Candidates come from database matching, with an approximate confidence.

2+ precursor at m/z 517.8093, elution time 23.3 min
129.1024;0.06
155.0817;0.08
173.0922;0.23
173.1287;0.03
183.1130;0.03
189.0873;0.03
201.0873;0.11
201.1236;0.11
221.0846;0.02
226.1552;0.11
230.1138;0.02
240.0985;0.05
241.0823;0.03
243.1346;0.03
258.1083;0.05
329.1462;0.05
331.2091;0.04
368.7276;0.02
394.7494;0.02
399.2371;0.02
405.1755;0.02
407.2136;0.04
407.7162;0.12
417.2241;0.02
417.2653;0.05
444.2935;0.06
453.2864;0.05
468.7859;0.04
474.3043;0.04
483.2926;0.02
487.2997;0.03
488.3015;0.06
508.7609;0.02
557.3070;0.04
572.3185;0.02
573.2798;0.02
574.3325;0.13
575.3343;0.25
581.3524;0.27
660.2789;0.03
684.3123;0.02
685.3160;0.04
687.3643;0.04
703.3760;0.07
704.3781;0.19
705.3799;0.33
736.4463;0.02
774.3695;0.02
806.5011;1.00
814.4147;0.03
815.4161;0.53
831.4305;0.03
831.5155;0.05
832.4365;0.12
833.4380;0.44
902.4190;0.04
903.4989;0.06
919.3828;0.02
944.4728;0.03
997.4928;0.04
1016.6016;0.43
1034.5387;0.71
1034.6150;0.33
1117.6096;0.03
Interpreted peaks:
y3 +VGR: 331.2091
y4 +L: 444.2935
y5 +H: 581.3524
y7 +PK: 806.5011
y8^2+ +V: 453.2864
a2: 201.1236
parent: 1034.6150
Sequence: EVPKHLVGR (very high, 98%)
PTMs: none
Calculated mass: 1033.6033 Da
Error: +0.8 ppm
Intensity explained: 26%
Order not fixed by the main ion series: P3-K4, V7-R9
Likely also present: AEQESARQL, 2+, precursor 516.26. Ions: b2 201.0873, b3 329.1462, y4 487.2997, y5 574.3325, y6 703.3760, y7 831.4305

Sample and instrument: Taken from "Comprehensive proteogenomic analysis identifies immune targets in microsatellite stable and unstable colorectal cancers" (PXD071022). Origin (species): Homo sapiens. Conditions of this sample: material: primary tumor tissue (colon); clinical group: colorectal adenocarcinoma; extract: HLA class I peptides (W6/32 immunoprecipitation). Sample preparation did not include digestion with a protease. Instrument used: Orbitrap Ascend.